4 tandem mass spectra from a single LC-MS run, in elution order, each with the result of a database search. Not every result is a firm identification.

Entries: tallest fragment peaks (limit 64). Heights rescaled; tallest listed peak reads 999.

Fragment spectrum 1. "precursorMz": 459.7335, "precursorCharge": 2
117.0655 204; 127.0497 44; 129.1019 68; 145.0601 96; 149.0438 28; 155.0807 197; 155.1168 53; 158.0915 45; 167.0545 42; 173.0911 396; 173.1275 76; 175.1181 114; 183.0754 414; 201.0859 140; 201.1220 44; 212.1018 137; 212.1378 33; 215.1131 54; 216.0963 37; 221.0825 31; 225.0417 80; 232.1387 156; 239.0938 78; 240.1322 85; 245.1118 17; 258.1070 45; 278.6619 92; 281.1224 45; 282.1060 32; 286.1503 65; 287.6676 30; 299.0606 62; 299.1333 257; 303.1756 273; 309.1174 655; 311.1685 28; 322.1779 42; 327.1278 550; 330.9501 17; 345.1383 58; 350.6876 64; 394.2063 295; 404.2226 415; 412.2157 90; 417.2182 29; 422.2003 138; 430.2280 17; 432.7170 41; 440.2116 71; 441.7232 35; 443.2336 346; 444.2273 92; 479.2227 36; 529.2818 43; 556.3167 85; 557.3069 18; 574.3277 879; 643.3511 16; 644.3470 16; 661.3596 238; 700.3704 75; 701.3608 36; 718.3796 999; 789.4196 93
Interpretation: EAGSLGTAGR - confident
Modified residues: none
Theoretical neutral mass: 917.4567 Da
Error: -4.6 ppm
Explained intensity: 69%
Matched peaks:
m/z 718.38: y8
m/z 574.33: y6
m/z 327.13: b4-H2O
m/z 404.22: y4
m/z 183.08: b2-H2O
m/z 173.09: a2
m/z 443.23: y5-H2O
m/z 303.18: y3
m/z 661.36: y7
m/z 117.07: int. GS-CO
m/z 232.14: y2
m/z 201.09: b2
m/z 175.12: y1
m/z 145.06: int. GS
m/z 789.42: y9
m/z 278.66: y6-H2O++
m/z 556.32: y6-H2O
m/z 173.13: int. SL-CO
m/z 700.37: y8-H2O
m/z 440.21: b5-H2O
m/z 286.15: y3-NH3
m/z 350.69: y8-H2O++
m/z 345.14: b4
m/z 215.11: y2-NH3
m/z 158.09: y1-NH3
m/z 258.11: b3
m/z 201.12: int. SL
m/z 127.05: int. GS-H2O
m/z 322.18: y7-H2O++
m/z 216.10: int. AGS
m/z 701.36: y8-NH3
m/z 287.67: y6++
m/z 557.31: y6-NH3
m/z 643.35: y7-H2O

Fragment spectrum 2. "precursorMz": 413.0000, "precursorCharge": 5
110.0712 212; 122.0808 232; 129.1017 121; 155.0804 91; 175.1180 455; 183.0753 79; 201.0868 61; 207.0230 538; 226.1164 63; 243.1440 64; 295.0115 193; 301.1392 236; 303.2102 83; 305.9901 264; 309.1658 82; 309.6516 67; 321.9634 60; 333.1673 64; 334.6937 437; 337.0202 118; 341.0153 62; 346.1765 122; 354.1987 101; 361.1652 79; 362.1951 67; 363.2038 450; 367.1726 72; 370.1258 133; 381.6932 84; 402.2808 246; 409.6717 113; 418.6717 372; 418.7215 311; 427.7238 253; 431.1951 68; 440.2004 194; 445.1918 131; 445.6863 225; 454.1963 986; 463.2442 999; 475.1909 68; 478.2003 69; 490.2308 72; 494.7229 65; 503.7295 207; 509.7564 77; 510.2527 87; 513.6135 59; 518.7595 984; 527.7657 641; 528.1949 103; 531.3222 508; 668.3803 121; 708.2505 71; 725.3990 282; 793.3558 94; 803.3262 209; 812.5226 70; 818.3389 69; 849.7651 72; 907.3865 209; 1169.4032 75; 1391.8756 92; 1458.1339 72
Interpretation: NKHPDEDAVEAEGHEVKR with an M+1 precursor - probable
Modified residues: none
Theoretical neutral mass: 2058.9719 Da
Explained intensity: 66%
Matched peaks:
m/z 463.24: y8++
m/z 454.20: b8++
m/z 518.76: y9-H2O++
m/z 527.77: y9++
m/z 531.32: y4
m/z 175.12: y1
m/z 363.20: y6++
m/z 334.69: y5++
m/z 418.72: y7-H2O++
m/z 725.40: y6
m/z 427.72: y7++
m/z 402.28: y3
m/z 445.69: b8-NH3++
m/z 110.07: Imm-H
m/z 907.39: b8
m/z 503.73: b9++
m/z 445.19: b8-H2O++
m/z 668.38: y5
m/z 409.67: b7-H2O++
m/z 354.20: y6-H2O++
m/z 303.21: y2
m/z 309.17: y8+++
m/z 361.17: b6++
m/z 183.08: int. EA-H2O
m/z 818.34: b7-H2O
m/z 362.20: b3-H2O
m/z 494.72: b9-H2O++
m/z 243.14: b2
m/z 226.12: b2-NH3
m/z 201.09: int. EA

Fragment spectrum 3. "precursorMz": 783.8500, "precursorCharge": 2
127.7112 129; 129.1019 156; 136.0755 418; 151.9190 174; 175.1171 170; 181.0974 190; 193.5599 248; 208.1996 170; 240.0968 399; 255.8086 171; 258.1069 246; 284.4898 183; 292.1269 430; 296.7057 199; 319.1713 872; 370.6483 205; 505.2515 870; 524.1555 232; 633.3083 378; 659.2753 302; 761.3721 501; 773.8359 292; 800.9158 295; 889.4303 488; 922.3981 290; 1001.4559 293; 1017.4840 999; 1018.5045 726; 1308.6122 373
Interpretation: EQYQQQQQWGSR with an M+1 precursor - probable
Modified residues: none
Theoretical neutral mass: 1564.7019 Da
Explained intensity: 62%
Matched peaks:
m/z 1017.48: y8
m/z 319.17: y3
m/z 505.25: y4
m/z 761.37: y6
m/z 889.43: y7
m/z 292.13: int. QY
m/z 136.08: Imm-Y
m/z 240.10: b2-H2O
m/z 633.31: y5
m/z 1308.61: y10
m/z 659.28: b5-H2O
m/z 258.11: b2
m/z 175.12: y1

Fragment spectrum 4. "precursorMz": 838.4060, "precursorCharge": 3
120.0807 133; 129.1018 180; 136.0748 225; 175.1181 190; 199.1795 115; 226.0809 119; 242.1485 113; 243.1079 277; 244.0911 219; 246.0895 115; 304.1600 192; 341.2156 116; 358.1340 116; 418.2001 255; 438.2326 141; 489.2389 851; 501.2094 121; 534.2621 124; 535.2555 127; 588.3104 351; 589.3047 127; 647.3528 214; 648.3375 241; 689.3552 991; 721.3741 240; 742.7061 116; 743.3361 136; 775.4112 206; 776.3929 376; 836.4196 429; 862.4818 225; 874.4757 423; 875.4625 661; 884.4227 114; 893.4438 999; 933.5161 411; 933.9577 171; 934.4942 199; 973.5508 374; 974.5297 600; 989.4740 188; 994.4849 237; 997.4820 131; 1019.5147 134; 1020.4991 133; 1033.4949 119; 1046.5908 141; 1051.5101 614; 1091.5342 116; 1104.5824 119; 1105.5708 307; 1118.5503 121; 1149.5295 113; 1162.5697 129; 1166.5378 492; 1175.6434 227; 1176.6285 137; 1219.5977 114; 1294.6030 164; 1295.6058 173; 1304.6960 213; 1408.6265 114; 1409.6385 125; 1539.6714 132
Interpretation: KYN(deam)GAIQVVMNQDGTGFTVANER - likely; or KYNGAIQ(deam)VVMNQDGTGFTVANER - unlikely
Matched peaks for the first candidate:
m/z 893.44: y8
m/z 689.36: y6
m/z 489.24: y4
m/z 875.46: b8
m/z 1051.51: y10
m/z 974.53: b9
m/z 1166.54: y11
m/z 836.42: y7
m/z 776.39: b7
m/z 588.31: y5
m/z 1105.57: b10
m/z 243.11: int. NQ
m/z 418.20: y3
m/z 648.34: b6
m/z 994.48: y9
m/z 136.07: Imm-Y
m/z 244.09: int. QD
m/z 304.16: y2
m/z 175.12: y1
m/z 1295.61: y12 M+1
m/z 1294.60: y12
m/z 438.23: b8++
m/z 120.08: Imm-F
m/z 1539.67: y14
m/z 535.26: b5
m/z 1409.64: y13 M+1
m/z 1033.49: y10-H2O
m/z 341.22: int. IQV
m/z 358.13: int. NQD
m/z 246.09: int. MN
m/z 1219.60: b11
m/z 1408.63: y13
m/z 1149.53: y11-NH3
m/z 242.15: int. IQ

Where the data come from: This sample is of Homo sapiens origin. Peptides were generated by digestion with trypsin. The technique used to fragment the peptides was HCD.